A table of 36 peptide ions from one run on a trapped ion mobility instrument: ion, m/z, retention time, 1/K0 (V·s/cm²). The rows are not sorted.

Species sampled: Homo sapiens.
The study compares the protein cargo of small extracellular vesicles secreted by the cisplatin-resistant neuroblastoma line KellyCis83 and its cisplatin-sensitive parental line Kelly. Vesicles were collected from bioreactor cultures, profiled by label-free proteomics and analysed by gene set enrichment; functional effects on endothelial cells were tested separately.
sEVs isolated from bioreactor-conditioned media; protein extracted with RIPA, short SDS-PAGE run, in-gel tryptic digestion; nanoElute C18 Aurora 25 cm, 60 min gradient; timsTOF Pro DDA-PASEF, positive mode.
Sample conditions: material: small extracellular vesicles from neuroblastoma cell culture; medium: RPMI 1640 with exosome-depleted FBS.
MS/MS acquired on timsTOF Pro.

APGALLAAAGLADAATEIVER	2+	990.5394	57.2	1.178
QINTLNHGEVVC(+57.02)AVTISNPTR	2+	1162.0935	29.3	1.246
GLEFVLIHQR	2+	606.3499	33.0	0.941
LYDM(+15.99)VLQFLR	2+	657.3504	47.7	0.951
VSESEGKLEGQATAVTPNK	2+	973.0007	16.8	1.186
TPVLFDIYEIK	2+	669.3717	48.3	0.977
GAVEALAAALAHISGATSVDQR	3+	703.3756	52.7	0.999
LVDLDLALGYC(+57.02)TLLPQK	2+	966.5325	53.5	1.230
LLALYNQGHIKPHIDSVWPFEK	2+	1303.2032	39.7	1.339
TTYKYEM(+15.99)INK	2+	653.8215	12.0	0.949
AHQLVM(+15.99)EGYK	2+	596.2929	11.2	0.908
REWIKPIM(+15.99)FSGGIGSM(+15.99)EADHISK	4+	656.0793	29.6	0.958
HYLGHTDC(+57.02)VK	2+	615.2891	9.4	0.953
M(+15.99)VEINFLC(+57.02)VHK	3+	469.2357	32.8	0.763
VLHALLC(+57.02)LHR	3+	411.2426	22.5	0.719
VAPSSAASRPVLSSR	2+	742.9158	13.6	1.091
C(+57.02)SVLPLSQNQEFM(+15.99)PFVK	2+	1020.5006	43.6	1.158
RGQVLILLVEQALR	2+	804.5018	52.0	1.093
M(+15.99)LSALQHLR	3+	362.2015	23.1	0.703
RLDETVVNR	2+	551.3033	12.6	0.863
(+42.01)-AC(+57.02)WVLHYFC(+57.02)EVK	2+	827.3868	47.4	1.096
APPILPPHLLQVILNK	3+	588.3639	51.4	0.801
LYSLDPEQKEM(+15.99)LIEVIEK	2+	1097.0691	41.1	1.288
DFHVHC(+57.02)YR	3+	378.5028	11.6	0.705
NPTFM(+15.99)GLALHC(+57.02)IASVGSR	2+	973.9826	36.8	1.240
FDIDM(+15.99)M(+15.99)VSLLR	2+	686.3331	41.1	0.951
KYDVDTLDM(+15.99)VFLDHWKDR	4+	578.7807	40.8	0.828
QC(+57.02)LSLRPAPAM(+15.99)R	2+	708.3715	15.5	1.000
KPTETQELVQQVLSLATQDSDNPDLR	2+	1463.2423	54.2	1.365
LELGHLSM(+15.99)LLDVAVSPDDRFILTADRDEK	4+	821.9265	50.9	1.042
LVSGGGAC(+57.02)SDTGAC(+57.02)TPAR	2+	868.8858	13.4	1.028
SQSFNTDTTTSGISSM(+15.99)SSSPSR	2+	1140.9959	19.5	1.182
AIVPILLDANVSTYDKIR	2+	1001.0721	45.3	1.271
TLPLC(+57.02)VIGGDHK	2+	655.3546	28.0	0.959
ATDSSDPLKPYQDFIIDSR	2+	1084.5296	41.2	1.201
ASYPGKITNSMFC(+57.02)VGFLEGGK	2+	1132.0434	33.2	1.249